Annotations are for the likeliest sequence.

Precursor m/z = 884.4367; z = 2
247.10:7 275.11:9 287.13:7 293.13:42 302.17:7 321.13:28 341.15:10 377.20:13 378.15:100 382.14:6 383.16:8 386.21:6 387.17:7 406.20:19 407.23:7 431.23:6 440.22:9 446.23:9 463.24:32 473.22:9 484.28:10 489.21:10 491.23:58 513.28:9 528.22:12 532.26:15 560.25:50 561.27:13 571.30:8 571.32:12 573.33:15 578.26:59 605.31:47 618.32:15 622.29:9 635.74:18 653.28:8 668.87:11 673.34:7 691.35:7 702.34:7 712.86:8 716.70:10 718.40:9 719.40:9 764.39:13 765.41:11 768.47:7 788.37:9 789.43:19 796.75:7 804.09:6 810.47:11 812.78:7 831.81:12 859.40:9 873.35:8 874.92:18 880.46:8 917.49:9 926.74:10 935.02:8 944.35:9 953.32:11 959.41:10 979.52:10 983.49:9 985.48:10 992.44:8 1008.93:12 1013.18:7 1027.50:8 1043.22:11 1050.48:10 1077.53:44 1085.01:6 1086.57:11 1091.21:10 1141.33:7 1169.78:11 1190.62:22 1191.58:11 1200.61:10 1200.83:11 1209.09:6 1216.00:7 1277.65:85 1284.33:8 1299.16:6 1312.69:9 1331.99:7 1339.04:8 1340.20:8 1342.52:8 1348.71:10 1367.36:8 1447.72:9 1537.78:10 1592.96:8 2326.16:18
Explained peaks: y3 +ETK 377.20, y5 +LD 605.31, y6 +I 718.40, y7 +A 789.43, y8 +Q 917.49, y9 +C[+57.0215] 1077.53, y10 +L 1190.62, y11 +S 1277.65, y13 +GI 1447.72, b2 +[+26.0157]-MY 321.13, b3 +G 378.15, b4 +I 491.23, b5 +S 578.26, b6 +L 691.35, b9 +C[+57.0215]QA 1050.48, b4-H2O 473.22, b5-H2O 560.25, b6-H2O 673.34, a2 293.13, a4 463.24
Assignment: [+26.0157]-MYGISLC[+57.0215]QAILDETK, probability 0.85
PTMs: an acetaldehyde adduct on the N-terminus and carbamidomethylation on C7
Error: +0.3 ppm
Bond coverage: 10 of 14
Protein: Annexin A1 (ANXA1, P04083)
Measured neutral mass: 1766.859 Da
Stretches of unproven order: M1-Y2, L11-D12, E13-K15

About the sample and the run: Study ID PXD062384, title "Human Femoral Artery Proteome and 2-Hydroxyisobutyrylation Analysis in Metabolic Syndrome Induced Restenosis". The biological material was derived from Homo sapiens. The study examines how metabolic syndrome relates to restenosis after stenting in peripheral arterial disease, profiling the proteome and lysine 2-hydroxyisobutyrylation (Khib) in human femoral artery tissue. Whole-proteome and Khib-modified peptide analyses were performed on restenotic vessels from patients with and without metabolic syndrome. The protease used was trypsin. Mass spectrometer: timsTOF Pro. Processing: isotope clusters collapsed and converted to charge 1; other peaks left as measured.